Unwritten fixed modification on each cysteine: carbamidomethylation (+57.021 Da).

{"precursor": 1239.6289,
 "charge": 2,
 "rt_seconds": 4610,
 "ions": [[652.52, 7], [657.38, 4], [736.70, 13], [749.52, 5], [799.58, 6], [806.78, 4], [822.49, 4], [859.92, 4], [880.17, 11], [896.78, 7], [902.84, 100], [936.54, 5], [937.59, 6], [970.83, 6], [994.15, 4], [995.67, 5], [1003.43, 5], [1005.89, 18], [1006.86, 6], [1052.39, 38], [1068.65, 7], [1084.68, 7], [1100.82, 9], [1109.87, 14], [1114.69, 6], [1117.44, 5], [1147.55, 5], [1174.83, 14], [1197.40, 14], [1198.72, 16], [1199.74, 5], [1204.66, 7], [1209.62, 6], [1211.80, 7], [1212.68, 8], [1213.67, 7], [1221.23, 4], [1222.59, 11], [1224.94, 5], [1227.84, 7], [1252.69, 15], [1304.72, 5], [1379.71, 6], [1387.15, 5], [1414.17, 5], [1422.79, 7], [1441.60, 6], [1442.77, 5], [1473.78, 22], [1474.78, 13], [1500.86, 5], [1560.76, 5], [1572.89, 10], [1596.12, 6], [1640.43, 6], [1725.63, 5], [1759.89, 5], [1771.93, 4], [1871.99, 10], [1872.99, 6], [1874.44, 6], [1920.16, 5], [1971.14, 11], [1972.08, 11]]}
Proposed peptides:
1. MEDIADFPVRPSDVWIVTYPK	0.90
Mods: none; Elemental formula: C115H172N26O33S; Error: +5.3 ppm; Explained intensity: 48%; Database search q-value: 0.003; Observed mass: 2477.243 Da
Identified fragments:
m/z 657.38: b6-H2O+
m/z 822.49: b7+
m/z 880.17: b15++
m/z 902.84: y15++
m/z 995.67: y17++
m/z 1005.89: y8+
m/z 1006.86: y8+ isotope
m/z 1052.39: y18++
m/z 1100.82: y19-H2O++
m/z 1109.87: y19++
m/z 1473.78: b13+
m/z 1474.78: b13+ isotope
m/z 1572.89: b14+
m/z 1871.99: b16+
m/z 1872.99: b16+ isotope
m/z 1971.14: b17+
m/z 1972.08: b17+ isotope

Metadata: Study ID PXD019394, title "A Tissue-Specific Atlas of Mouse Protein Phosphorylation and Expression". The sample was taken from Mus musculus. Conditions of this sample: run type: fraction series; material: brain; extract: whole proteome, in-gel tryptic digest; fraction: 10. Enzyme used for proteolysis: trypsin. Which instrument and fragmentation? LTQ Orbitrap and CID. The fragment scans are low resolution (about ±0.5 m/z).